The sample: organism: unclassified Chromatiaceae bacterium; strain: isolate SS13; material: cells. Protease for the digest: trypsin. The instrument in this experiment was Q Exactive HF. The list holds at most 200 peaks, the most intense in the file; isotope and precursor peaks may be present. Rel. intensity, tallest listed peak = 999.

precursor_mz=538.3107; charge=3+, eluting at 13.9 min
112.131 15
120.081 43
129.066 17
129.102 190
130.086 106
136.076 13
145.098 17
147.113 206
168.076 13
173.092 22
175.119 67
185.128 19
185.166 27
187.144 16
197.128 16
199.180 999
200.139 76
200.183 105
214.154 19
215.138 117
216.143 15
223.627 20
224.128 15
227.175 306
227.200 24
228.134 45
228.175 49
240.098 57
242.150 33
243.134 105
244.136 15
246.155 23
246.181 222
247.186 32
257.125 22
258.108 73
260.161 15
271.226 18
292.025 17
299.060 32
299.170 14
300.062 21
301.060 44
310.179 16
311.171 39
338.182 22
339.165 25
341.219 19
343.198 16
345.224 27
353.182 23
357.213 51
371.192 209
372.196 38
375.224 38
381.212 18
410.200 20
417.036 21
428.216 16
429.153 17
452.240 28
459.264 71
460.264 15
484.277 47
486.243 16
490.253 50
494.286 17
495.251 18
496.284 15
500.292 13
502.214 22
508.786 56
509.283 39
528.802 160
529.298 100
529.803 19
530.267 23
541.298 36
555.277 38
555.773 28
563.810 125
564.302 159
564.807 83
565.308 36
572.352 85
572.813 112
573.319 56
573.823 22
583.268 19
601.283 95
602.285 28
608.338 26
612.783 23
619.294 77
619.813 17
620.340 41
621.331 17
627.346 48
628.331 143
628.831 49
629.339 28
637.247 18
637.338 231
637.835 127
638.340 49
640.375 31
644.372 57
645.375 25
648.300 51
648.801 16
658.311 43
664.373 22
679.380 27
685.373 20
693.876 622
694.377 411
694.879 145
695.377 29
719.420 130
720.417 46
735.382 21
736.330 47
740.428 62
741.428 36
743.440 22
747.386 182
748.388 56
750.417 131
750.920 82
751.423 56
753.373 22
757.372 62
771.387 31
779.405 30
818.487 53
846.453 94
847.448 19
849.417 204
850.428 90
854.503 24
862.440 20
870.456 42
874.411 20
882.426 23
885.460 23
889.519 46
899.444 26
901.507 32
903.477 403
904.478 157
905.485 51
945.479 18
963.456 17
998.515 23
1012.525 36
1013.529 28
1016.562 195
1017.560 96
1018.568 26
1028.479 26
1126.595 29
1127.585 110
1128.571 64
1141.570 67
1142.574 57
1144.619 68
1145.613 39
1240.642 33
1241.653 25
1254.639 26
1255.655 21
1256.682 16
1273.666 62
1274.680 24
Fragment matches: 199.180 = a2, 693.876 = y12^2+, 694.377 = y12^2+ isotope, 903.477 = y8, 227.175 = b2, 637.338 = y11^2+, 246.181 = y2, 371.192 = internal IEQ, 147.113 = y1, 1016.562 = y9, 129.102 = y1-H2O, 747.386 = y6, 564.302 = y10-NH3^2+, 904.478 = y8 isotope, 694.879 = y12^2+ 2nd isotope, 628.331 = y11-H2O^2+, 750.417 = y13^2+, 637.835 = y11^2+ isotope, 563.810 = y10-H2O^2+, 215.138 = internal IE-CO, 572.813 = y10^2+, 1127.585 = y10-NH3, 130.086 = y1-NH3, 243.134 = internal IE, 200.183 = a2 isotope, 1017.560 = y9 isotope, 601.283 = y5-H2O, 846.453 = y7, 564.807 = y10-NH3^2+ isotope, 750.920 = y13^2+ isotope, 619.294 = y5, 258.108 = internal EQ, 1144.619 = y10, 1273.666 = y11, 240.098 = internal EQ-H2O, 751.423 = y13^2+ 2nd isotope, 748.388 = y6 isotope, 573.319 = y10^2+ isotope, 508.786 = y9^2+, 357.213 = y3-H2O, 905.485 = y8 2nd isotope, 490.253 = y4, 638.340 = y11^2+ 2nd isotope, 628.831 = y11-H2O^2+ isotope, 484.277 = internal IIEQ, 509.283 = y9^2+ isotope, 1145.613 = y10 isotope, 372.196 = internal IEQ isotope, 375.224 = y3, 565.308 = y10-NH3^2+ 2nd isotope, 242.150 = internal QL, 247.186 = y2 isotope, 695.377 = y12^2+ 3rd isotope, 452.240 = y8^2+, 602.285 = y5-H2O isotope, 1018.568 = y9 2nd isotope, 1274.680 = y11 isotope, 885.460 = y8-H2O, 353.182 = internal IEQ-H2O, 573.823 = y10^2+ 2nd isotope, 502.214 = internal KEDE, 214.154 = internal QL-CO, 428.216 = internal EQLG, 216.143 = internal IE-CO isotope, 244.136 = internal IE isotope, 299.170 = internal QLG
Peptide matches:
- IIIEQLGVKEDEVK: almost certain
Theoretical neutral mass: 1611.9083 Da
Precursor error: +1.2 ppm
Bonds covered: 13 of 13
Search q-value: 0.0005
Observed mass: 1611.910 Da